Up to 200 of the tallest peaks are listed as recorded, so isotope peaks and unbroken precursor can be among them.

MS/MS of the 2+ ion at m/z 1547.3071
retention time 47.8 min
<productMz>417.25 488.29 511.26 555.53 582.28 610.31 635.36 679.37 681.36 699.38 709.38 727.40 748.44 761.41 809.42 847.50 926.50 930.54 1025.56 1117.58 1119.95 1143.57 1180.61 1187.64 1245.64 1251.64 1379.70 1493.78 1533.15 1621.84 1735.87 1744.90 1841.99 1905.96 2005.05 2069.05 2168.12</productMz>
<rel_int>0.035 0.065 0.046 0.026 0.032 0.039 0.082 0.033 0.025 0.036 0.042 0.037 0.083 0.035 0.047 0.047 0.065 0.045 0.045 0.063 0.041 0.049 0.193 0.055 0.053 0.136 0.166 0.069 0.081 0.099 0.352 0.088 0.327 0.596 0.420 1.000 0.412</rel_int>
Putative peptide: VVSVGDGIAQVYGLNEIQAGEM[Oxidation]VLFANGVK
Assignment confidence: near certain
Modifications: oxidation on M22
Molecular formula: C137H221N35O44S
Theoretical neutral mass: 3092.5852 Da
Backbone bonds with an ion: 15 of 29
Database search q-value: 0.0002
Neutral mass: 3092.600 Da
Order taken from the database: V1-I8, A9-Q10, E16-I17, G20-M22, N27-K30
Fragment annotation: 417.25 y4, 488.29 y5, 635.36 y6, 709.38 b8-H2O, 727.40 b8, 748.44 y7, 847.50 y8, 926.50 b10, 930.54 y9-CH4SO, 1025.56 b11, 1180.61 y11, 1187.64 y12-CH4SO, 1245.64 b13, 1251.64 y12, 1379.70 y13, 1621.84 y15, 1735.87 y16, 1841.99 y18-CH4SO, 1905.96 y18, 2005.05 y19-CH4SO, 2069.05 y19, 2168.12 y20

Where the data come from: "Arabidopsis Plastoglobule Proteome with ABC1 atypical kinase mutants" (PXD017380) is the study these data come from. The sample originates from Arabidopsis thaliana. The study asks how loss of ABC1 atypical kinases changes the protein composition of chloroplast plastoglobules and thylakoids in Arabidopsis. Wild type and null mutants abc1k1, abc1k3 and abc1k6 were grown on soil, and plastoglobule and thylakoid proteins were separated on two gels (biological replicates). Each lane was cut into gel slices and analysed by label-free LC-MS/MS. Peptides were produced with trypsin as the protease. Which instrument? Q Exactive.